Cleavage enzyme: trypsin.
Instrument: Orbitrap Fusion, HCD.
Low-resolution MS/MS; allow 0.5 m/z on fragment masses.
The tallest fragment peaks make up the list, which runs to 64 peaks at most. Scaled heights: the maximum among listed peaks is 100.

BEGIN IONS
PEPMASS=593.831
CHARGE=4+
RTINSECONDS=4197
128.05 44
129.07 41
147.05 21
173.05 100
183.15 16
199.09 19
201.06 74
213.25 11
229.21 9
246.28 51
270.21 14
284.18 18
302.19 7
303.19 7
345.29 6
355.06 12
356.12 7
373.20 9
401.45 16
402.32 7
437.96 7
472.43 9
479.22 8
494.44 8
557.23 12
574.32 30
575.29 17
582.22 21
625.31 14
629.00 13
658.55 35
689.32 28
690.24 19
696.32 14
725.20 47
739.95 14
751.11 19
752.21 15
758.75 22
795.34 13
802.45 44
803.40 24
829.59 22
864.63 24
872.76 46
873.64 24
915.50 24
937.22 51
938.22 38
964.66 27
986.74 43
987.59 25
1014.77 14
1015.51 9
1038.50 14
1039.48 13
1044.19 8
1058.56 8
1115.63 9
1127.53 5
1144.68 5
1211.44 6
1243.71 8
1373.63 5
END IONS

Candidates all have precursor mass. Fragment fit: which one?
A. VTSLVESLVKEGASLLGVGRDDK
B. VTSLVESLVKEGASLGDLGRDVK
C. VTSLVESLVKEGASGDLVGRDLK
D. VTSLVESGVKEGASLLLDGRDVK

Choice D, VTSLVESGVKEGASLLLDGRDVK. Matches among the b and y ions: 16 for A, 17 for B, 14 for C and 21 for D.

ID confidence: 99%
Annotation: 147.05 (y1); 246.28 (y2); 574.32 (y5); 689.32 (y6); 345.29 (y6++); 802.45 (y7); 915.50 (y8); 1115.63 (y10); 1243.71 (y12); 751.11 (y14++); 872.76 (y17++); 582.22 (y17+++); 937.22 (y18++); 625.31 (y18+++); 986.74 (y19++); 725.20 (y21+++); 758.75 (y22+++); 201.06 (b2); 229.21 (y2-NH3); 183.15 (b2-H2O); 270.21 (b3-H2O); 173.05 (a2); 373.20 (a4); 557.23 (y5-NH3 or b11-NH3++); 803.40 (y7 13C)